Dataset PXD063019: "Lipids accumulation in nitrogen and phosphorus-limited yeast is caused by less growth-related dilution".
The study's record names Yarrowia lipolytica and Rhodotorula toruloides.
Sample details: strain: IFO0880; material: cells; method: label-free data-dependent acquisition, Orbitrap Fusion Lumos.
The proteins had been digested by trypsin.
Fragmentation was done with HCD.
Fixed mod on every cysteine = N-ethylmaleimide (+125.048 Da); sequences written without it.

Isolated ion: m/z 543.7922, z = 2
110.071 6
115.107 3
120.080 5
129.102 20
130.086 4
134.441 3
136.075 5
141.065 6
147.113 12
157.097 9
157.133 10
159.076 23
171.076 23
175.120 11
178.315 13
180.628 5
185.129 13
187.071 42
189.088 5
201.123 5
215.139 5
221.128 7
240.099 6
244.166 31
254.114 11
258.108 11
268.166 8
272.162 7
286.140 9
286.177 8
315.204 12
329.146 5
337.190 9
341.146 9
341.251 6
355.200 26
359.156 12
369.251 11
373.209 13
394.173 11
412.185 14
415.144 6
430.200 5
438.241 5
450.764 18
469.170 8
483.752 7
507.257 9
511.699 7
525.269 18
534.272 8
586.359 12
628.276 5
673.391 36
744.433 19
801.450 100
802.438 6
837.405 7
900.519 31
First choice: GEVGASSALAPK [99%]
Formula: C46H79N13O17; Calculated mass: 1085.5717 Da; Bond coverage: 8 of 11; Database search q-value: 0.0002; Residues whose order the peaks leave open: G1-E2, S7-L9
Assigned peaks:
129.102 → y1-H2O
130.086 → y1-NH3
147.113 → y1
157.097 → internal VG
157.133 → internal AL-CO
159.076 → a2
185.129 → internal AL
187.071 → b2
244.166 → y2
272.162 → internal SAL
286.140 → b3
315.204 → y3
450.764 → y10++
586.359 → y6
673.391 → y7
744.433 → y8
801.450 → y9
900.519 → y10